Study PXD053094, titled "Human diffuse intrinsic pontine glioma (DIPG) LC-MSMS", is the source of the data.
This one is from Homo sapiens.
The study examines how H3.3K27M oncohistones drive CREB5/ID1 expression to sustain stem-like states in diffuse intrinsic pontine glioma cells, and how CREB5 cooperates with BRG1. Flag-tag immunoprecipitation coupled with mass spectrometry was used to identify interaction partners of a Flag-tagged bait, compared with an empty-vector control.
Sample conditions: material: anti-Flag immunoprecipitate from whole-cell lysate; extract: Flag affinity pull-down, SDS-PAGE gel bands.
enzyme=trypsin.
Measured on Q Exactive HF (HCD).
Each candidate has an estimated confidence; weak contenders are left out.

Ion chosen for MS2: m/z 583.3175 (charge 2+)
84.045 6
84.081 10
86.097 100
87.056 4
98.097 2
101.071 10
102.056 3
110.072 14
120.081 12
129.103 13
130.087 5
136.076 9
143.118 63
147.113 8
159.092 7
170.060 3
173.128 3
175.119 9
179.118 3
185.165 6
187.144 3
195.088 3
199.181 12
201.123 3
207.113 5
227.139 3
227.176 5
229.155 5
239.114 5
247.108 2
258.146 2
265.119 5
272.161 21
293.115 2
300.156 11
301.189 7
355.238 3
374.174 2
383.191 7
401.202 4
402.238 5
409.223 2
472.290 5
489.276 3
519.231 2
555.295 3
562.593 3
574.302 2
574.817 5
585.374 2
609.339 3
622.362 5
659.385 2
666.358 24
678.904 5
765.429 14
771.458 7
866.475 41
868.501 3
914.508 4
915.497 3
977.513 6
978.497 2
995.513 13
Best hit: [Carbamidomethyl]-LETVGSIFSR [85%]; or something unlisted [15%]
Molecular formula: C51H84N14O17
Calculated monoisotopic mass: 1164.6139 Da
Error: +5.6 ppm
Matched intensity: 62%
Bonds covered: 7 of 9
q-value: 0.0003
Protein: Small ribosomal subunit protein mS23 (MRPS23, Q9Y3D9)
Position in protein: 6-15
Protein's organism: Homo sapiens
Observed mass: 1164.620 Da
Residues the ladder does not order: S6-I7, F8-S9
Identified fragments: Imm-E-H2O 84.045; Imm-L/I 86.097; Imm-E 102.056; Imm-F 120.081; a1 143.118; int. TV-CO 173.128; y1 175.119; int. TV 201.123; int. TVG 258.146; a2 272.161; b2 300.156; b3-H2O 383.191; b3 401.202; y3 409.223; parent-H2O++ 574.302; y5 609.339; y6 666.358; y7 765.429; y8 866.475; y9-H2O 977.513; y9-NH3 978.497; y9 995.513